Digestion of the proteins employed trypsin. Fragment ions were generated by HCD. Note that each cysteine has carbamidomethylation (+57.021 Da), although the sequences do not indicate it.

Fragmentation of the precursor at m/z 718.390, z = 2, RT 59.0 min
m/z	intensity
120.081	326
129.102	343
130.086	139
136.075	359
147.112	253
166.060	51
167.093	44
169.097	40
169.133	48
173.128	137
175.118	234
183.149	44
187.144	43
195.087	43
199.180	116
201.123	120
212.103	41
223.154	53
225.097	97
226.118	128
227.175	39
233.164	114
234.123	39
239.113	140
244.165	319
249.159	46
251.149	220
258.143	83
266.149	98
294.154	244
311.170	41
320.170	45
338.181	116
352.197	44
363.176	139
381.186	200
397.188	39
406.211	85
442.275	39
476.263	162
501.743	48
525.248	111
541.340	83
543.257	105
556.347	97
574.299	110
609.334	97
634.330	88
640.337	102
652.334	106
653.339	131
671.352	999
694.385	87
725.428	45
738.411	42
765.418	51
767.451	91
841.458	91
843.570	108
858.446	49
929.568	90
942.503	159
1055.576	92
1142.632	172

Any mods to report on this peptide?
Yes, this peptide carries carbamylation on the N-terminus.

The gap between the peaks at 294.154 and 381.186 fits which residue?
gap=87.032; residue=serine (S); residue mass=87.032

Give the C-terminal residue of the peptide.
Lysine, symbol K.

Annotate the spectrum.
129.102 (a1); 130.086 (y1-NH3); 147.112 (y1); 169.097 (int PA); 173.128 (int SI-CO); 201.123 (int SI); 225.097 (int HS); 258.143 (y2-NH3); 266.149 (int PPA); 294.154 (b2); 320.170 (int HSI-H2O); 338.181 (int HSI); 363.176 (b3-H2O); 381.186 (b3); 397.188 (int PPAM); 406.211 (y3); 476.263 (b4-H2O); 525.248 (int PPAMQ); 574.299 (y5); 634.330 (b6-H2O); 640.337 (y12++); 652.334 (b6); 671.352 (y6); 765.418 (b7); 841.458 (y8); 942.503 (y9); 1055.576 (y10); 1142.632 (y11)

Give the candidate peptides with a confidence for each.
{"[Carbamyl]-IHSITGLPPAMQK": "almost certain, 99%"}